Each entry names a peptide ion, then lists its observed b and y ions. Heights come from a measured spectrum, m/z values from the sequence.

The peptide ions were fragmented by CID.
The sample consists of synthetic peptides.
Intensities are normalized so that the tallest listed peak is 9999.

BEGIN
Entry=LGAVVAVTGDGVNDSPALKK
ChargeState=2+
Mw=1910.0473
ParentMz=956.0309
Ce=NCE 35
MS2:
275.208	94 y2
341.218	870 b4
388.292	297 y3
440.287	967 b5
459.329	140 y4
511.324	2607 b6
514.790	54 y10++
556.382	1494 y5
572.304	67 y11++
600.815	171 y12++
610.392	1786 b7
643.414	4929 y6
651.338	494 y13++
700.873	233 y14++
711.440	787 b8
736.391	1251 y15++
758.441	933 y7
768.461	292 b9
785.925	1034 y16++
835.460	592 y17++
870.978	392 y18++
872.484	2578 y8
882.978	264 b19++
883.488	2685 b10
899.489	397 y19++
940.510	360 b11
971.552	478 y9
1028.573	8495 y10
1039.578	932 b12
1143.600	1828 y11
1153.621	181 b13
1200.622	6928 y12
1268.648	2602 b14
1301.670	9999 y13
1355.680	1001 b15
1400.738	3647 y14
1452.733	45 b16
1471.775	3632 y15
1523.770	344 b17
1570.844	1048 y16
1636.854	798 b18
1669.912	29 y17
1740.949	18 y18
1764.949	94 b19
END

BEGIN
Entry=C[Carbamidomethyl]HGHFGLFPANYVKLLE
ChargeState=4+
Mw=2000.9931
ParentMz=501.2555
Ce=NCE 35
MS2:
148.060	472 y1
178.063	7 b3++
251.665	8 y4++
261.145	378 y2
270.455	17 b7+++
298.097	41 b2
301.200	435 y5++
319.478	12 b8+++
320.126	26 b5++
348.637	36 b6++
351.829	1003 b9+++
355.118	511 b3
374.229	210 y3
375.508	1087 b10+++
382.731	1301 y6++
405.179	132 b7++
413.522	1311 b11+++
439.753	2107 y7++
467.877	1903 b12+++
475.271	59 y8++
478.713	2881 b8++
492.177	874 b4
502.324	13 y4
523.798	64 y9++
527.240	535 b9++
543.598	86 b14+++
549.968	48 y14+++
562.758	2359 b10++
568.975	5 y15+++
581.293	1811 b15+++
601.392	3423 y5
619.780	9999 b11++
639.246	38 b5
653.874	59 y11++
682.385	12 y12++
696.267	14 b6
701.311	2473 b12++
750.846	631 b13++
764.455	1415 y6
809.351	49 b7
824.448	17 y14++
871.435	776 b15++
878.498	578 y7
949.535	24 y8
956.420	117 b8
1046.588	2 y9
1124.509	2 b10
END

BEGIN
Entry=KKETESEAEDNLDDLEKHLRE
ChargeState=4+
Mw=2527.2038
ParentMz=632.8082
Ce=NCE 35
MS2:
185.440	113 y4+++
206.115	38 b5+++
209.126	55 y3++
228.138	69 y5+++
235.126	160 b6+++
244.147	69 b4++
257.197	187 b2
271.152	82 y6+++
277.656	626 y4++
278.140	626 b7+++
301.819	153 b8+++
304.162	280 y2
308.669	234 b5++
308.847	234 y7+++
341.703	421 y5++
344.833	120 b9+++
347.189	90 y8+++
352.185	133 b6++
383.175	97 b10+++
385.532	295 y9+++
386.240	256 b3
406.225	220 y6++
416.706	928 b7++
417.246	1076 y3
421.190	526 b11+++
423.226	299 y10+++
452.225	1614 b8++
461.241	364 y11+++
462.767	1399 y7++
487.287	451 b4
497.227	326 b13+++
499.583	698 y12+++
516.746	1944 b9++
520.280	2406 y8++
535.569	338 b14+++
542.597	502 y13+++
554.305	2507 y4
566.276	2600 y14+++
573.264	576 b15+++
574.259	2429 b10++
577.794	2517 y9++
616.278	2073 b16+++
616.330	2073 b5
638.301	160 y16+++
658.976	247 b17+++
681.315	200 y17+++
682.399	1548 y5
687.823	958 b12++
691.357	4091 y11++
703.362	810 b6
704.662	1526 b18+++
714.998	424 y18+++
742.357	489 b19+++
745.336	1539 b13++
748.871	9999 y12++
794.391	4604 b20+++
800.710	3313 y20+++
802.850	840 b14++
811.442	1549 y6
813.392	7690 y13++
832.405	1749 b7
848.910	8778 y14++
859.392	351 b15++
903.442	864 b8
913.432	806 y15++
923.913	441 b16++
924.526	792 y7
956.948	511 y16++
987.961	332 b17++
1021.469	195 y17++
1032.484	277 b9
1039.553	319 y8
1056.490	804 b18++
1071.993	63 y18++
1136.514	253 y19++
1147.511	106 b10
1154.580	163 y9
1191.083	17 b20++
1200.562	12 y20++
1261.554	14 b11
1267.664	8 y10
1489.665	6 b13
1604.692	3 b14
END

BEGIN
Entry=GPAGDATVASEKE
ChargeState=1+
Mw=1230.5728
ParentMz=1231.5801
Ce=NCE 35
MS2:
398.167	1207 b5
405.198	184 y3
469.204	1108 b6
492.230	688 y4
563.267	2861 y5
570.252	471 b7
662.336	2440 y6
669.320	2536 b8
740.357	1418 b9
763.383	2617 y7
827.389	1078 b10
834.420	9179 y8
949.447	955 y9
956.432	4521 b11
1006.469	6103 y10
1077.506	3330 y11
1084.527	9999 b12
1174.559	506 y12
END

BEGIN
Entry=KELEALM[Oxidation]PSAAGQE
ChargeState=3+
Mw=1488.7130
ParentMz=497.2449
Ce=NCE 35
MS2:
148.060	405 y1
186.118	2 b3++
250.639	1 b4++
258.145	254 b2
276.119	171 y2
286.158	10 b5++
333.140	5 y3
371.229	64 b3
416.218	21 b7++
500.271	20 b4
508.260	11 b9++
543.779	1157 b10++
562.247	33 y6
571.309	366 b5
579.297	26 b11++
607.808	2427 b12++
659.299	20 y7
671.837	9999 b13++
684.393	12 b6
928.481	1 b8
1086.550	1 b10
1214.609	3 b12
END

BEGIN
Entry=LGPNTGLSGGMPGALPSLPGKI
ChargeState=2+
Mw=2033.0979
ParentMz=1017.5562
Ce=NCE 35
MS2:
317.218	72 y3
382.208	140 b4
414.271	4511 y4
483.256	138 b5
525.321	27 y11++
527.355	464 y5
540.278	124 b6
614.387	151 y6
619.352	49 y13++
653.362	253 b7
691.379	21 y15++
711.440	9999 y7
740.394	182 b8
747.921	27 y16++
776.432	18 y17++
797.415	252 b9
824.524	1835 y8
854.437	324 b10
883.977	29 y19++
895.561	275 y9
932.503	3130 y20++
952.583	342 y10
961.014	598 y21++
985.477	2306 b11
1049.635	9066 y11
1082.530	76 b12
1139.551	167 b13
1180.676	741 y12
1210.589	1261 b14
1237.697	934 y13
1294.719	2336 y14
1323.673	6528 b15
1381.751	2871 y15
1420.725	155 b16
1494.835	404 y16
1507.757	410 b17
1551.856	907 y17
1620.841	4860 b18
1652.904	339 y18
1717.894	17 b19
1766.947	63 y19
1774.916	38 b20
1903.011	4 b21
END

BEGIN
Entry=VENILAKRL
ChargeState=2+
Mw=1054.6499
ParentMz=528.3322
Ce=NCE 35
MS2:
229.118	1608 b2
244.171	239 y4++
288.203	1213 y2
300.713	272 y5++
343.161	3252 b3
357.255	468 y6++
414.277	9413 y7++
416.298	2020 y3
456.245	1592 b4
462.785	4719 b8++
478.798	3261 y8++
487.335	5698 y4
569.329	698 b5
600.419	9999 y5
640.366	378 b6
713.503	1979 y6
768.461	54 b7
827.546	3486 y7
924.562	94 b8
956.589	243 y8
END

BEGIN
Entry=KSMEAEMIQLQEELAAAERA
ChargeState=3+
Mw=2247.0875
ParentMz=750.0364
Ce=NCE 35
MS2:
246.156	628 y2
259.140	137 y5++
274.131	110 b5++
347.175	94 b3
351.201	157 y7++
375.199	1346 y3
404.172	127 b7++
446.236	3282 y4
476.217	324 b4
480.243	308 y9++
517.273	4114 y5
524.744	608 b9++
544.273	415 y10++
547.254	668 b5
581.286	797 b10++
588.310	2854 y6
645.315	1640 b11++
676.297	2006 b6
701.394	2097 y7
709.836	1990 b12++
721.386	9999 y13++
774.358	1953 b13++
807.338	1091 b7
830.437	2556 y8
830.900	2556 b14++
851.427	653 y15++
866.418	5263 b15++
886.946	610 y16++
901.937	4455 b16++
920.422	1529 b8
937.455	4267 b17++
951.467	400 y17++
959.479	1362 y9
1001.977	1771 b18++
1016.988	1207 y18++
1048.480	548 b9
1060.504	1386 y19++
1080.027	425 b19++
1087.538	4930 y10
1161.564	544 b10
1200.622	281 y11
1289.623	144 b11
1328.680	192 y12
1418.665	18 b12
1660.792	14 b14
END

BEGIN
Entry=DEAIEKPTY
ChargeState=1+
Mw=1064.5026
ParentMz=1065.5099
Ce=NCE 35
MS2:
316.114	4204 b3
380.182	1559 y3
429.198	4858 b4
508.277	5014 y4
558.241	9999 b5
637.319	3586 y5
686.336	1642 b6
750.403	1128 y6
783.388	1538 b7
821.440	4150 y7
884.436	2499 b8
950.483	6337 y8
END

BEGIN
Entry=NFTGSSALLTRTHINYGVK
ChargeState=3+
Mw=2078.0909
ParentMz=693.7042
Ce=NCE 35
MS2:
246.181	48 y2
262.119	684 b2
303.203	35 y3
347.200	29 y6++
363.166	207 b3
420.188	37 b4
466.253	46 y8++
466.266	46 y4
507.220	85 b5
544.304	89 y9++
574.807	72 b11++
580.309	115 y5
594.828	249 y10++
651.370	301 y11++
665.289	177 b7
693.393	3 y6
707.912	235 y12++
743.430	670 y13++
750.402	46 b14++
778.373	30 b8
786.946	590 y14++
807.423	29 b15++
830.452	787 y7
830.462	787 y15++
858.973	5297 y16++
891.457	95 b9
909.497	9999 y17++
917.466	82 b17++
931.500	124 y8
967.000	80 b18++
983.031	230 y18++
992.505	34 b10
1087.601	43 y9
1148.606	9 b11
1249.654	5 b12
END

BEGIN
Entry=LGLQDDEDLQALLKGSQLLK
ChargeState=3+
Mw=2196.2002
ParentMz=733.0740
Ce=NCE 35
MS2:
251.173	22 y4++
260.197	46 y2
284.197	444 b3
323.200	14 y6++
373.281	42 y3
387.248	134 y7++
412.255	443 b4
500.332	166 y9++
501.340	235 y4
527.282	528 b5
535.850	256 y10++
588.372	245 y5
599.880	335 y11++
642.309	436 b6
645.393	1238 y6
656.422	1182 y12++
713.935	1387 y13++
771.352	148 b7
773.488	514 y7
778.456	1752 y14++
835.970	4204 y15++
886.379	543 b8
886.572	543 y8
893.483	9999 y16++
912.971	147 b17++
957.513	4743 y17++
969.513	349 b18++
999.463	324 b9
999.656	324 y9
1026.055	497 b19++
1042.565	2942 y19++
1070.693	180 y10
1127.521	77 b10
1198.559	154 b11
1198.752	154 y11
1311.643	119 b12
1311.836	119 y12
1424.727	134 b13
1426.863	5 y13
1609.843	14 b15
END

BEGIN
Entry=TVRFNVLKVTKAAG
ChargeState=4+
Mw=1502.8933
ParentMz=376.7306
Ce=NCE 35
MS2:
179.116	14 b3++
201.123	412 b2
218.114	41 y3
224.132	21 y5++
225.478	20 y7+++
252.650	15 b4++
263.173	88 y8+++
273.666	345 y6++
296.196	91 y9+++
309.672	325 b5++
320.199	140 b8+++
334.210	51 y10+++
337.713	96 y7++
346.208	223 y4
359.206	309 b6++
383.233	17 y11+++
394.255	1192 y8++
415.748	75 b7++
429.603	383 b11+++
435.266	9999 y12+++
443.790	908 y9++
447.256	252 y5
453.282	27 b12+++
468.289	6025 y13+++
476.961	287 b13+++
479.795	774 b8++
500.811	611 y10++
504.293	57 b4
529.329	717 b9++
546.325	922 y6
574.345	135 y11++
618.336	317 b5
652.396	5 y12++
674.420	74 y7
714.938	9 b13++
717.404	39 b6
787.504	6 y8
830.488	117 b7
END

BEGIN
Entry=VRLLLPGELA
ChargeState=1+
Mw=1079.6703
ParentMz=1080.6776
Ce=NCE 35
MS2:
332.182	24 y3
369.261	544 b3
482.345	857 b4
486.256	3308 y5
595.429	2355 b5
599.340	784 y6
692.482	149 b6
712.424	61 y7
749.503	785 b7
825.508	57 y8
878.546	9999 b8
981.609	291 y9
991.630	2754 b9
END